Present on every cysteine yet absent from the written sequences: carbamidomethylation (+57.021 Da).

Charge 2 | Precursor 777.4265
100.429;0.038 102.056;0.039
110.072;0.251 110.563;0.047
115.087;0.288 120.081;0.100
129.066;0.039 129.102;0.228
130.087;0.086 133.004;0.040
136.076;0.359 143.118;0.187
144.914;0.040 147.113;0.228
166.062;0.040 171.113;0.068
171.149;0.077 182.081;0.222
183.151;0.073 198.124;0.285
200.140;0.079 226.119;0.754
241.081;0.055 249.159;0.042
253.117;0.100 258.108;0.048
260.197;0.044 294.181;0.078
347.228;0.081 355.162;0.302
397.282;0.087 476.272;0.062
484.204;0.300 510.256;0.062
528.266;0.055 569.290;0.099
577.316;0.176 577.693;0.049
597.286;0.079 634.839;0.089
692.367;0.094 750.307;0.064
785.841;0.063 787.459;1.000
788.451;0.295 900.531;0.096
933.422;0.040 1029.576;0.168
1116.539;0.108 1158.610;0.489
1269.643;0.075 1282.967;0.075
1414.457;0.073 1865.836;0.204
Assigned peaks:
* 787.459 = y7
* 1158.610 = y10
* 355.162 = internal PQE
* 484.204 = internal PQEE
* 147.113 = y1
* 129.102 = y1-H2O
* 143.118 = a2
* 577.316 = y5
* 1029.576 = y9
* 900.531 = y8
* 692.367 = y12++
* 634.839 = y11-H2O++
* 130.087 = y1-NH3
* 347.228 = y3
* 597.286 = internal PQEEL
* 1269.643 = y11-NH3
* 171.113 = b2
* 476.272 = y4
* 528.266 = internal PLTES
* 260.197 = y2
* 102.056 = imm. E
Possible identities: {"GIPQEELPLTESLK": 0.99}
Chemical formula: C69H116N16O24; Matched intensity: 48%; Bonds covered: 10 of 13; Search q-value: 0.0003; From protein: 2,3-bisphosphoglycerate-dependent phosphoglycerate mutase (gpmA, S6A5A8); Residues: 139-152; Precursor neutral mass: 1552.838 Da

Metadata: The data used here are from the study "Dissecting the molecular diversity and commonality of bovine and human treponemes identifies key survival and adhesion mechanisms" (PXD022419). Experimental condition: organism: Treponema pedis; material: cell pellet. Proteolysis was carried out with trypsin. Run on Q Exactive.